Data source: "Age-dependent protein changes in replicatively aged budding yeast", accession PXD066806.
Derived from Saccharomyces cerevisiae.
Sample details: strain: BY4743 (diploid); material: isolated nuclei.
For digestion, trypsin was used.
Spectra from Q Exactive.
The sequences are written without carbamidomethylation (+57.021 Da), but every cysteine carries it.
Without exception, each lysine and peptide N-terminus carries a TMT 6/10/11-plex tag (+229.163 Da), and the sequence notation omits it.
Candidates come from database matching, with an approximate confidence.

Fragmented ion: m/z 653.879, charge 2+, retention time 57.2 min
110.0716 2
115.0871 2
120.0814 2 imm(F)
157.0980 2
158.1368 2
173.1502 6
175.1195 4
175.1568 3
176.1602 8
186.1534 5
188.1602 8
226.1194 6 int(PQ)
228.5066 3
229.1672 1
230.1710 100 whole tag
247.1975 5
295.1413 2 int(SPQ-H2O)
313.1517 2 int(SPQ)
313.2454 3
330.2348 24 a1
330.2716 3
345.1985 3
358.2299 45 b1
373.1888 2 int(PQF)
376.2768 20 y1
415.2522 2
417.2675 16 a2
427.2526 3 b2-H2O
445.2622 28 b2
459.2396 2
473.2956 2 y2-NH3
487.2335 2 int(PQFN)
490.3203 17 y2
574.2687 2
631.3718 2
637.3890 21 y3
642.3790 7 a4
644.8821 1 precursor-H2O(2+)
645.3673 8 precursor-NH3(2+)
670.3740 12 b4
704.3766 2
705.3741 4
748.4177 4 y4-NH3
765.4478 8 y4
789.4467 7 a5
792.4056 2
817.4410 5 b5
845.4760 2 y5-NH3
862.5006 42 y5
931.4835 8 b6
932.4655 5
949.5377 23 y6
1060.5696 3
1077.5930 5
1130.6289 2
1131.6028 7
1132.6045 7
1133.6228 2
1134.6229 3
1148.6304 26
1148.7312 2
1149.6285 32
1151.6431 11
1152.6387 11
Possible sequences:
  QSPQFNK | 0.99
PTMs: only the fixed ones | Molecular formula: C53[13C]8H97N13[15N]2O16 | Calculated monoisotopic mass: 1305.7447 Da | Taxon: Saccharomyces cerevisiae | Neutral mass: 1305.743 Da | Termini: one end was not made by the enzyme | Order not fixed by the main ion series: none